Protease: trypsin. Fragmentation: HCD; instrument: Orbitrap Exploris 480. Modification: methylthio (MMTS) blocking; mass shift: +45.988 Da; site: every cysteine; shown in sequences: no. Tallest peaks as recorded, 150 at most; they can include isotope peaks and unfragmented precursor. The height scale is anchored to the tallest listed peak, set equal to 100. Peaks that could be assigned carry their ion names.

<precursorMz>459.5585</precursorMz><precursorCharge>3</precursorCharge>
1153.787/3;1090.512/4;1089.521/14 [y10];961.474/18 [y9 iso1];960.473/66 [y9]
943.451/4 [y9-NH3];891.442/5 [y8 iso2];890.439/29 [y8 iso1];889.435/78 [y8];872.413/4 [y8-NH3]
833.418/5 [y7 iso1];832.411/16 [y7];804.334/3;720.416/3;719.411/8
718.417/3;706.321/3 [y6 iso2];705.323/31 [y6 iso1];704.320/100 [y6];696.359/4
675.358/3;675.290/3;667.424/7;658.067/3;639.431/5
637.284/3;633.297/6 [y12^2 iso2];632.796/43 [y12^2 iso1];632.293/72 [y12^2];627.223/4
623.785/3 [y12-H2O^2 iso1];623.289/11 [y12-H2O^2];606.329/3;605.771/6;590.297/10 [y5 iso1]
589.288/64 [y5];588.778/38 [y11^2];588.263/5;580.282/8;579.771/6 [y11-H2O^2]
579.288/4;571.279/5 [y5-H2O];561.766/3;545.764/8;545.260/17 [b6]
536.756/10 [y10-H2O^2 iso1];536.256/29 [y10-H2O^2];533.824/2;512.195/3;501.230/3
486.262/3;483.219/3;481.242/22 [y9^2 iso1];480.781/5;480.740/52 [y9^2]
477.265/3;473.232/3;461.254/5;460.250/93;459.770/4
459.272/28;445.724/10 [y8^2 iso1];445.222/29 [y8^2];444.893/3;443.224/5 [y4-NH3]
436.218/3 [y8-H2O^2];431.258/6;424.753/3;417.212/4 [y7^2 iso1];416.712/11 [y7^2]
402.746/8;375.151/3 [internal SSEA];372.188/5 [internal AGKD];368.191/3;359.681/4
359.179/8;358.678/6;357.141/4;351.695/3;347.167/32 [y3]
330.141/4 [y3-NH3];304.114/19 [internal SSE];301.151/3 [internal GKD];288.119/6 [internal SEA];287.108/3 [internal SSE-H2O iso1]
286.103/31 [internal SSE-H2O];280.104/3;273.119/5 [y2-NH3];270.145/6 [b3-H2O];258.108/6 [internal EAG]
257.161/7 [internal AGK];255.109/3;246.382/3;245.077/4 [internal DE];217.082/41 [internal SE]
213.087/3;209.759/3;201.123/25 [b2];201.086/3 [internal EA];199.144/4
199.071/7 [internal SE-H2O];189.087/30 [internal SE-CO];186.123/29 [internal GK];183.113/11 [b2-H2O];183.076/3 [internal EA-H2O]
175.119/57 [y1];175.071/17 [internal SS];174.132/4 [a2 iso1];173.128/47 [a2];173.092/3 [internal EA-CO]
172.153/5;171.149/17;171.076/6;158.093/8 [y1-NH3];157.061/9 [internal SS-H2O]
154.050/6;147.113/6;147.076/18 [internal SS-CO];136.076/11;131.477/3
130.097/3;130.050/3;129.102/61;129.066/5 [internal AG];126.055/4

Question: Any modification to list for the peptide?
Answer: No reportable modification.

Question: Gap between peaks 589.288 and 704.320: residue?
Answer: The spacing comes out at 115.032. That corresponds to aspartate (D), residue mass 115.027.

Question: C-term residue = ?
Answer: Arginine, symbol R.

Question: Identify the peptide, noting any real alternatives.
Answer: {"ISSEAGKDELGDR": "99%"}